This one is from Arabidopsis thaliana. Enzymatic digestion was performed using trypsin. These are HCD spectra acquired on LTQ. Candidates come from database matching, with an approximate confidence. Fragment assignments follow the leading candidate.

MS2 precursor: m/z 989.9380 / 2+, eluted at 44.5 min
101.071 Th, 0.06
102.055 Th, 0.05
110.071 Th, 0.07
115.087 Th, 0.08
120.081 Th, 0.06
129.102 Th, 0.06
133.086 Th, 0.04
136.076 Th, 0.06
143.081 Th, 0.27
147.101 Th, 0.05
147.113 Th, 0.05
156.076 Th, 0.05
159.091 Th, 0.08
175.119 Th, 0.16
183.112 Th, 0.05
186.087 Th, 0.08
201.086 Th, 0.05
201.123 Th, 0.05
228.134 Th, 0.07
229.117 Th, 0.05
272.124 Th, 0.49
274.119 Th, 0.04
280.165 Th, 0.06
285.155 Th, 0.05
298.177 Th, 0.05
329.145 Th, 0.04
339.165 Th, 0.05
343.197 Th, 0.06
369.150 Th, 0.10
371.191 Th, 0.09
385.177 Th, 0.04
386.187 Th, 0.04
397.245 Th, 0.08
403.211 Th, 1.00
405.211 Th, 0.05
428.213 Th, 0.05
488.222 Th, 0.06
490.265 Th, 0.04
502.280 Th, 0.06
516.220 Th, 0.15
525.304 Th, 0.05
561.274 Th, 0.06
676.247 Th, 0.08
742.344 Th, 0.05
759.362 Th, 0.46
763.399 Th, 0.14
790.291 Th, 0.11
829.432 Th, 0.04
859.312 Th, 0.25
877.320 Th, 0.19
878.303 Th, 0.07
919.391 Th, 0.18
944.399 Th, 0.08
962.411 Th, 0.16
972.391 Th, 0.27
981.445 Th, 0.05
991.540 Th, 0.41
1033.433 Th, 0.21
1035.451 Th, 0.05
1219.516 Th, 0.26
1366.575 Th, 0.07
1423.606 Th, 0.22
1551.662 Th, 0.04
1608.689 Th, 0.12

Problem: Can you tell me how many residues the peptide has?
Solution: The peptide is 17 residues long.

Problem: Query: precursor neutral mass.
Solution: Applying (m/z − 1.00728) × 2 yields 1977.861 Da.

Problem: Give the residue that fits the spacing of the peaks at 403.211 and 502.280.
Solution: The gap is 99.069, which matches valine (V), residue mass 99.068.

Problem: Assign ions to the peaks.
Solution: y1+ +R at 175.119, y3+ +PM at 403.211, y4+ +V at 502.280, y6+ +PC[+57.0215] at 759.362, y7+ +C[+57.0215] at 919.391, y8+ +N at 1033.433, y9+ +W at 1219.516, y10+ +F at 1366.575, y11+ +G at 1423.606, y12+ +Q at 1551.662, y13+ +G at 1608.689, b2+ +AA at 143.081, b3+ +E at 272.124, b4+ +V at 371.191, b5+ +G at 428.213, y3-NH3+ at 386.187, b8-H2O+ at 742.344, a2+ at 115.087, a4+ at 343.197, int GQ at 186.087, int AE at 201.086, int EV-CO at 201.123, int EV at 229.117, int VGQ at 285.155, imm Q at 101.071, imm E at 102.055, imm F at 120.081, imm W at 159.091

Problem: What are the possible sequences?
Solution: AAEVGQGFWNC[+57.0215]PC[+57.0215]VPMR
Assignment confidence: confident

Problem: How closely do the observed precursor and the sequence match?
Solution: The calculated m/z comes out at 989.9397, for an error of -1.7 ppm.

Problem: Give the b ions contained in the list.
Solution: b2, b3, b4 and b5.

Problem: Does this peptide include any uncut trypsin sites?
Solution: No.